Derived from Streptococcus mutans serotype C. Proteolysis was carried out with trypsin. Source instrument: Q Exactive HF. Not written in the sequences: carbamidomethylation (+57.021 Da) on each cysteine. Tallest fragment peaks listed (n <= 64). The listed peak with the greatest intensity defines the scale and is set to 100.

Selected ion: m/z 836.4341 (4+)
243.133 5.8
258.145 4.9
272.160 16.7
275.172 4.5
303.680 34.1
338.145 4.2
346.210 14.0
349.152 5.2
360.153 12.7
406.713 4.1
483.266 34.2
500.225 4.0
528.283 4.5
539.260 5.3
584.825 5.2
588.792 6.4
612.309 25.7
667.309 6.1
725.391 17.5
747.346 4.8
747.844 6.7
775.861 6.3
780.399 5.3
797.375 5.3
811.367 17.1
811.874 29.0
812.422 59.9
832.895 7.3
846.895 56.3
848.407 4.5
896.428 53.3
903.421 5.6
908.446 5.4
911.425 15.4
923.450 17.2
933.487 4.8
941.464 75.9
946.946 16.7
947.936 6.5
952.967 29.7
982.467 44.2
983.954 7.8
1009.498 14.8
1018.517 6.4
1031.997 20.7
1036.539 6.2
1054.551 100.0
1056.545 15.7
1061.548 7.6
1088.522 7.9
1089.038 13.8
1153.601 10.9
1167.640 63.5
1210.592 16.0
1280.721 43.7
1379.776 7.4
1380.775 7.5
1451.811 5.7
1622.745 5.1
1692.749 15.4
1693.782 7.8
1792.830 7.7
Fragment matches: y(2) +QK at 275.172; y(3) +A at 346.210; y(4) +H at 483.266; y(5) +E at 612.309; y(6) +L at 725.391; y(7) +S at 812.422; y(7)²⁺ at 406.713; y(8) +E at 941.464; y(9) +L at 1054.551; y(10) +I at 1167.640; y(11) +L at 1280.721; y(12) +V at 1379.776; b(3) +SAI at 272.160; b(17)²⁺ at 911.425; b(18)²⁺ +A at 946.946; b(19)²⁺ +A at 982.467; b(20)²⁺ +V at 1031.997; y(2)-NH3 at 258.145; y(8)-H2O at 923.450; y(9)-H2O at 1036.539; int. LE at 243.133; int. EHA at 338.145; int. PFD at 360.153; y(12) iso1 at 1380.775
Proposed peptide: SAIPFDKDRNGFVMGEGAAVLILESLEHAQK (prob. 90%)
PTMs: none; Monoisotopic mass: 3341.7078 Da; Intensity explained: 57%; Backbone bonds with an ion: 14 of 30; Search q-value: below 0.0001; From protein: 3-oxoacyl-[acyl-carrier-protein] synthase 2 (fabF, A0AAX1K2D4); Organism: Streptococcus mutans